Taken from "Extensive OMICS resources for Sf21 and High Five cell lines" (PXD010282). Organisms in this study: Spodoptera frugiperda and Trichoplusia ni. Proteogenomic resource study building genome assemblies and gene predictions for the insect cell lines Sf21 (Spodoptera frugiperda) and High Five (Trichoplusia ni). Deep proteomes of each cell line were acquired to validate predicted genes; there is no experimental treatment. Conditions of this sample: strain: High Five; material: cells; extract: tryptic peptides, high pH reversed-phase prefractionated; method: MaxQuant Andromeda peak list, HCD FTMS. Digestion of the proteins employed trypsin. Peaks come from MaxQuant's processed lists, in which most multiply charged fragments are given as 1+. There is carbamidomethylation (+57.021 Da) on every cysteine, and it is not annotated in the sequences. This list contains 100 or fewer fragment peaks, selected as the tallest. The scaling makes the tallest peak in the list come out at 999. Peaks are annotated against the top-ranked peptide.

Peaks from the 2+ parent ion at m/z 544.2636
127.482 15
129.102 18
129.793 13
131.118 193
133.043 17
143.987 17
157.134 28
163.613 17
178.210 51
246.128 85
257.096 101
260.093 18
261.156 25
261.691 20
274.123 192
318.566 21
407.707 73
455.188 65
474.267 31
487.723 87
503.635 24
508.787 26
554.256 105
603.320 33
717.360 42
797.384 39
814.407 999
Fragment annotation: 261.156 y2; 474.267 y4; 717.360 y6; 814.407 y7; 407.707 y7 2+; 487.723 y8 2+; 274.123 b2; 129.102 y1-H2O; 797.384 y7-NH3; 246.128 a2; 455.188 int. PNEN; 554.256 int. PNENV; 133.043 immonium C(cam)
Shortlist:
1) ICPNENVNK | 99%
Modifications: only the fixed ones | Molecular formula: C44H74N14O16S | Explained intensity: 76% | Neutral mass: 1086.513 Da